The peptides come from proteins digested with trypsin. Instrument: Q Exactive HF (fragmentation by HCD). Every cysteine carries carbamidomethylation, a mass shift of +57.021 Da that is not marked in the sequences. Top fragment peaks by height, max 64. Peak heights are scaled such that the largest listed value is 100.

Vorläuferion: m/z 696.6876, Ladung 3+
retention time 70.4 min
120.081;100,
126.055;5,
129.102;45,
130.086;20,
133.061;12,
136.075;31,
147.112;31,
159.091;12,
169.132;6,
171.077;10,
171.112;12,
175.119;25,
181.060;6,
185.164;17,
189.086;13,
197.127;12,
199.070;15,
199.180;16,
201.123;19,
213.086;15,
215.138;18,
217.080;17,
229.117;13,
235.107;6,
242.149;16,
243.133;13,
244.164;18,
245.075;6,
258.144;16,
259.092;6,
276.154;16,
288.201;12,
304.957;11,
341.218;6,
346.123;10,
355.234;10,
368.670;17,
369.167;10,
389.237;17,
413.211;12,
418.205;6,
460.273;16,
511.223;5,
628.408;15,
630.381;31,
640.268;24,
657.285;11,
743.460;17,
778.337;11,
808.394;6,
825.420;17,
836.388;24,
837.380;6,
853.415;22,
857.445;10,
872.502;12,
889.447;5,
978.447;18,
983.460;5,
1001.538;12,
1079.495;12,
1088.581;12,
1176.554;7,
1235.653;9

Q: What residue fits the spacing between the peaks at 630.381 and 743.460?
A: The peaks are 113.079 apart, matching leucine or isoleucine (L/I) with residue mass 113.084.

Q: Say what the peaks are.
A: {"147.112": "y1", "276.154": "y2", "389.237": "y3", "460.273": "y4", "630.381": "y6", "743.460": "y7", "872.502": "y8", "1001.538": "y9", "1088.581": "y10", "1235.653": "y11", "657.285": "b5", "853.415": "b7", "129.102": "y1-18", "130.086": "y1-17", "258.144": "y2-18", "511.223": "b4-17", "640.268": "b5-17", "368.670": "b6-18^2", "369.167": "b6-17^2", "836.388": "b7-17", "418.205": "b7-18^2", "983.460": "b8-17", "825.420": "a7", "169.132": "int. PV-28", "171.112": "int. LG", "189.086": "int. SE-28", "197.127": "int. PV", "199.070": "int. SE-18", "215.138": "int. EL-28", "217.080": "int. SE", "235.107": "int. FS", "242.149": "int. GLA", "243.133": "int. EL", "259.092": "int. EE", "346.123": "int. SEE", "355.234": "int. LGLA", "120.081": "imm. F"}

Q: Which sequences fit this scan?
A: QQDREPVFSEELGLAIEK (confidence 0.99)